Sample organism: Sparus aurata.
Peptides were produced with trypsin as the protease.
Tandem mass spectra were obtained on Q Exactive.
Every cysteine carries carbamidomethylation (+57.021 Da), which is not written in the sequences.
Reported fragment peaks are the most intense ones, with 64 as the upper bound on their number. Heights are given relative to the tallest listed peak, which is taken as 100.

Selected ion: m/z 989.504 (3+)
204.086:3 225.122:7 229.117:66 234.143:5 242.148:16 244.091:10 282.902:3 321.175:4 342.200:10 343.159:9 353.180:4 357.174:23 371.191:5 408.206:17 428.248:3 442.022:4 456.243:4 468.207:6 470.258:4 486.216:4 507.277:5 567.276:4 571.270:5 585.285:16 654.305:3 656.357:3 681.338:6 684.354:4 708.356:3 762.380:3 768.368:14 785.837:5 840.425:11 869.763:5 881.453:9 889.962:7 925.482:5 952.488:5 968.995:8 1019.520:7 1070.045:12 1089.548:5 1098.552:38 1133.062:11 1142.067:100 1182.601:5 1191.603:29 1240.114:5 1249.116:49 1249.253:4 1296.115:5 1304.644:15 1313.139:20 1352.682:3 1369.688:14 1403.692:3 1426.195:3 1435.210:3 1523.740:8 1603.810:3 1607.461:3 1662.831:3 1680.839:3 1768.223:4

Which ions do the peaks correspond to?
229.117: b2+
234.143: y2+
242.148: internal-IQ
244.091: internal-QD
321.175: y3+
342.200: b3+
343.159: internal-QDV
353.180: internal-EIQ-H2O
357.174: internal-IQD
371.191: internal-EIQ
408.206: y4+
456.243: internal-IQDV
470.258: b4+
486.216: internal-EIQD
507.277: y5+
567.276: b5-H2O+
585.285: b5+
656.357: a6+
681.338: y7+
684.354: b6+
762.380: y16++
768.368: y8+
840.425: y17++
881.453: y9+
889.962: y18++
925.482: y19++
952.488: y10+
968.995: y20++
1019.520: y21++
1070.045: y22++
1089.548: y23-H2O++
1098.552: y23++
1133.062: y24-H2O++
1142.067: y24++
1182.601: y25-H2O++
1191.603: y25++
1240.114: y26-H2O++
1249.116: y26++
1304.644: y27-NH3++
1313.139: y27++
1369.688: y28++
1523.740: y16+
1662.831: y17-NH3+
1680.839: b17-H2O+

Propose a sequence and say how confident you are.
- VEIQDVSGTTSAVRPSASTQALSSSVSSSK (confident)